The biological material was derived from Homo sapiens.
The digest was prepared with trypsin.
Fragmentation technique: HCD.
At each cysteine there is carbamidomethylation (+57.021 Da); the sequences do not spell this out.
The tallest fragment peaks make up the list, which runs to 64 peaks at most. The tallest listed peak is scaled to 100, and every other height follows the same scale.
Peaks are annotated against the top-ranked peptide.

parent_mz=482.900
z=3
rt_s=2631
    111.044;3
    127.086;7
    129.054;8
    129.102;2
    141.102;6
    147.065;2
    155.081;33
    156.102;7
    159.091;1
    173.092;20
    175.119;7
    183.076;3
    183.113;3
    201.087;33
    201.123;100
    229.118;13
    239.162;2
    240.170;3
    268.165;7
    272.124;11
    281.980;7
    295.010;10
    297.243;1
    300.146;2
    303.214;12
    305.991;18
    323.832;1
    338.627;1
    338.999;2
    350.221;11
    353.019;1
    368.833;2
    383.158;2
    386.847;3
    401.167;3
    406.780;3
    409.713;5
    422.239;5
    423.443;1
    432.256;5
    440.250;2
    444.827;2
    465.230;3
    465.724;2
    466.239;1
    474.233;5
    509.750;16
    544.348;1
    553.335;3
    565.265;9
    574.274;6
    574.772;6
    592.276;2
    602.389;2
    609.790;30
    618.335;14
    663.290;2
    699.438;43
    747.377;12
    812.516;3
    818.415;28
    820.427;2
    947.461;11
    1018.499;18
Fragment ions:
159.091,imm. W
173.092,int(AE-CO)
175.119,y1
183.076,int(AE-H2O)
201.087,int(AE)
201.123,a2
229.118,b2
272.124,int(AEA)
303.214,y2
401.167,int(AEAE)
409.713,y6^2
432.256,y3
465.230,y7-H2O^2
465.724,y7-NH3^2
474.233,y7^2
509.750,y8^2
565.265,y9-H2O^2
574.274,y9^2
574.772,y9^2 M+1
609.790,y10^2
618.335,y4
747.377,y5
818.415,y6
947.461,y7
1018.499,y8
Assignment: DIAEAEAEWEKR
Conf.: 99%
Modified residues: none; Elemental formula: C62H95N17O23; Monoisotopic mass: 1445.6787 Da; Backbone bonds with an ion: 10 of 11; Protein: Cilia- and flagella- associated protein 210 (CFAP210, Q0VFZ6); Taxon: Homo sapiens; Stretches of unproven order: D1-I2